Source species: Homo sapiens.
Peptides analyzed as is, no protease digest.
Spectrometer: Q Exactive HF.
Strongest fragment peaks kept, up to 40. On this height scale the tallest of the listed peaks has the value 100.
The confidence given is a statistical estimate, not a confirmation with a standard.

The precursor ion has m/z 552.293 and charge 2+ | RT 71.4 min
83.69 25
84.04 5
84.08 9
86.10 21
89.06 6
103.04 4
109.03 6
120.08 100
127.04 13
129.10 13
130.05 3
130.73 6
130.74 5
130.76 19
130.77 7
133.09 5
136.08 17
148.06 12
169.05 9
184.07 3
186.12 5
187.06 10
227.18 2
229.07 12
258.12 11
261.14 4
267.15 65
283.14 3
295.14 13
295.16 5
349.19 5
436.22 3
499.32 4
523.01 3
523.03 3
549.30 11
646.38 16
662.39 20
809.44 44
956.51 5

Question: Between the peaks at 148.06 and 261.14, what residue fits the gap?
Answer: That is a gap of 113.08, so it matches leucine or isoleucine (L/I) (residue mass 113.08).

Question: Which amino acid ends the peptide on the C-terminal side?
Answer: Glutamate [E].

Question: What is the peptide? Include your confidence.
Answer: FFYGKSLLE, probability 98%

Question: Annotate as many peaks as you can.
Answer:
| m/z | ion |
|---|---|
| 84.04 | imm. E-H2O |
| 84.08 | imm. K-NH3 |
| 86.10 | imm. L/I |
| 120.08 | imm. F |
| 130.05 | y1-H2O |
| 136.08 | imm. Y |
| 148.06 | y1 |
| 186.12 | int. GK |
| 227.18 | int. LL |
| 261.14 | y2 |
| 267.15 | a2 |
| 295.14 | b2 |
| 349.19 | int. YGK |
| 436.22 | int. YGKS |
| 646.38 | y6 |
| 809.44 | y7 |

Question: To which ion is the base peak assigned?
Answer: Peak m/z 120.08 -> imm. F: the immonium ion of phenylalanine.

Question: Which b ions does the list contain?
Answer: b2.

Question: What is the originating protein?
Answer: Nuclear autoantigenic sperm protein (NASP, P49321), residues 89 to 97.